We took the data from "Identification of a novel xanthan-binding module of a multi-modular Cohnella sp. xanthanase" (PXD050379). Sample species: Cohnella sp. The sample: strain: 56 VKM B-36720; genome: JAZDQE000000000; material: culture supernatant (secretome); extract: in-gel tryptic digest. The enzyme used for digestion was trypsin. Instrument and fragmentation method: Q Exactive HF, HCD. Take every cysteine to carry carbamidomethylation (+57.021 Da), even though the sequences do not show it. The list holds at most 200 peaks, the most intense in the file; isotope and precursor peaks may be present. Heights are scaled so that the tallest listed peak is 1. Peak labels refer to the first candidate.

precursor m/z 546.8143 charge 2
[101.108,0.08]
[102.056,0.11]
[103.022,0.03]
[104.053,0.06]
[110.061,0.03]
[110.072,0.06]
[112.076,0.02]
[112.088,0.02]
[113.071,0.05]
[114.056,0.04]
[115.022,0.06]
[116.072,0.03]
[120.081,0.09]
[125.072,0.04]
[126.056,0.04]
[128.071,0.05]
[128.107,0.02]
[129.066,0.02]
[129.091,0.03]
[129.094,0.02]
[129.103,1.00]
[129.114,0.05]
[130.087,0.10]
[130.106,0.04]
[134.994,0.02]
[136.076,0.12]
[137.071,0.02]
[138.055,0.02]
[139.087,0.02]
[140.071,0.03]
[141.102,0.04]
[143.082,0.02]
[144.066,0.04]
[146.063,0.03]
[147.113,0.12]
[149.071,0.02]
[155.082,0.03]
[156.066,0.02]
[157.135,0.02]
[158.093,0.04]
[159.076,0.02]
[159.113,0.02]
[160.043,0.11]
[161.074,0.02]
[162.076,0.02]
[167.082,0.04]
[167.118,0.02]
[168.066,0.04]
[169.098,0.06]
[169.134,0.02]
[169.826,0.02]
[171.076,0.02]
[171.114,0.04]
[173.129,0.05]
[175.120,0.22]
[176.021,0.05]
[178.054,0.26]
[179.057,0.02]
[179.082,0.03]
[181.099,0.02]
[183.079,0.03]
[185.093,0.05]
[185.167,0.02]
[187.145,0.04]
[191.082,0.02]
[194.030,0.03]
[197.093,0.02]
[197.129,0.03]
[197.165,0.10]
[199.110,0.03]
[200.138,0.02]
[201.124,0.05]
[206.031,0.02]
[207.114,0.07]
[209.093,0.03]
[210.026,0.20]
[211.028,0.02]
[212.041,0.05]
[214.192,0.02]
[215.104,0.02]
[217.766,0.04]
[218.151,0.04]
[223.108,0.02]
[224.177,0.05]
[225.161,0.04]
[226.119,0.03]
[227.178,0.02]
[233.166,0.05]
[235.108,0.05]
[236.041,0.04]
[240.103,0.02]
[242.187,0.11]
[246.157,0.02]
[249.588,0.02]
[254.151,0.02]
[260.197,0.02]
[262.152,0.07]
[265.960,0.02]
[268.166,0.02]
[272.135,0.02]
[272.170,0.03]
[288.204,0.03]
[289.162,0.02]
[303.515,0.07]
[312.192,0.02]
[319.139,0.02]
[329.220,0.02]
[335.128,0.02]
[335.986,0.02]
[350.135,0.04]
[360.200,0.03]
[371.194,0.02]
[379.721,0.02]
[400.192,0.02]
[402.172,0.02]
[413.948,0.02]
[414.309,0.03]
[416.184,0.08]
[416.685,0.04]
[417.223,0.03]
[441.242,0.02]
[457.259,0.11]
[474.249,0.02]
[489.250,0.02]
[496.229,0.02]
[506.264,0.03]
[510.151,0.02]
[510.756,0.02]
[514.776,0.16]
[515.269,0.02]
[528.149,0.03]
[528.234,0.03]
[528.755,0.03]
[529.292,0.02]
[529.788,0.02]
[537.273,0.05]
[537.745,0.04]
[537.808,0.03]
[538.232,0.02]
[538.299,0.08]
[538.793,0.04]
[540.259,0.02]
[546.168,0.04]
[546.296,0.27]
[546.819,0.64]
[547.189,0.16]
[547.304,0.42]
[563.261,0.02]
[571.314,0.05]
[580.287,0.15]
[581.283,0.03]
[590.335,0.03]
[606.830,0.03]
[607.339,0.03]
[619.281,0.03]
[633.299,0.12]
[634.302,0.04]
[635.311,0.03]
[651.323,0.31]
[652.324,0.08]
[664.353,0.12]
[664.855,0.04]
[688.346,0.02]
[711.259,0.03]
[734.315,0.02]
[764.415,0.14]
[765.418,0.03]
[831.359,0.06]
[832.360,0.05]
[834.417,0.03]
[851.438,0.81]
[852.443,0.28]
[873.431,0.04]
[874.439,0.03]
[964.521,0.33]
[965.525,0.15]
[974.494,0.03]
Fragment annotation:
- 851.438: y(7)
- 964.521: y(8)
- 651.323: y(5)
- 852.443: y(7) iso1
- 175.120: y(1)
- 965.525: y(8) iso1
- 580.287: y(4)
- 764.415: y(6)
- 136.076: Y immonium
- 242.187: b(2)
- 652.324: y(5) iso1
- 538.299: precursor-17^2
- 101.108: a(1)
- 224.177: b(2)-18
- 129.114: R immonium
- 225.161: b(2)-17
- 158.093: y(1)-17
- 537.808: precursor-18^2
- 834.417: y(7)-17
- 417.223: y(3)
- 765.418: y(6) iso1
- 214.192: a(2)
- 563.261: y(4)-17
- 112.088: R-17 immonium
- 474.249: y(8)-17^2
- 329.220: b(3)
- 400.192: y(3)-17
- 272.135: y(2)-17
- 289.162: y(2)
- 312.192: b(3)-17
Possible peptides: {"KLSIAYQNR": "99%"}
Elemental formula: C48H81N15O14 | Theoretical neutral mass: 1091.6087 Da | Precursor mass error: +4.9 ppm | Matched intensity: 29% | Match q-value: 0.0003 | Neutral mass: 1091.614 Da | Residues whose order the peaks leave open: none